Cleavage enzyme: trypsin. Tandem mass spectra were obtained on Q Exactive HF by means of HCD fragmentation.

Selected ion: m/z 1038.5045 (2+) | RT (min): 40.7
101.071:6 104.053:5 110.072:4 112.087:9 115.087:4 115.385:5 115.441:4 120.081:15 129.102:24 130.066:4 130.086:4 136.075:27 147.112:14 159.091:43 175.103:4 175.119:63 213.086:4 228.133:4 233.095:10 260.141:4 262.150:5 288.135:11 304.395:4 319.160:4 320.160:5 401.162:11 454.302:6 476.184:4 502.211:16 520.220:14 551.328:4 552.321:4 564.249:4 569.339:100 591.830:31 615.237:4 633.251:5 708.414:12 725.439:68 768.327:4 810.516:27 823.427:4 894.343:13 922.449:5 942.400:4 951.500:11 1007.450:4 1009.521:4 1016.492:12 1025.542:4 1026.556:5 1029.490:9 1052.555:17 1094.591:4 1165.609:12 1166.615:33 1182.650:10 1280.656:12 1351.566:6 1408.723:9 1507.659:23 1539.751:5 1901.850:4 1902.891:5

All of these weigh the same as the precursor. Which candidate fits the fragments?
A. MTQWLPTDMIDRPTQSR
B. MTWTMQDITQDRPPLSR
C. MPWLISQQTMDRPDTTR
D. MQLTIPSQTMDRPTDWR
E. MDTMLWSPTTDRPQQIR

Choice B (MTWTMQDITQDRPPLSR). b and y ions matched to peaks: 4 for A, 12 for B, 1 for C, 1 for D and 1 for E.

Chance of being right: 99%
Explained peaks: y1 at 175.119, y2 at 262.150, y5 at 569.339, y6 at 725.439, y10 at 1182.650, y10(2+) at 591.830, y15(2+) at 922.449, b2 at 233.095, b4 at 520.220, b7 at 894.343, b11 at 1351.566, b12 at 1507.659, y5-18 at 551.328, y6-17 at 708.414, y8-17 at 951.500, y9-17 at 1052.555, y11-17 at 1280.656, y12-17 at 1408.723, y13-17 at 1539.751, b3-18 at 401.162, b4-18 at 502.211, b5-18 at 633.251, prec-18(2+) at 1029.490, int(TW) at 288.135, imm Q at 101.071, imm M at 104.053, imm R-17 at 112.087, imm W at 159.091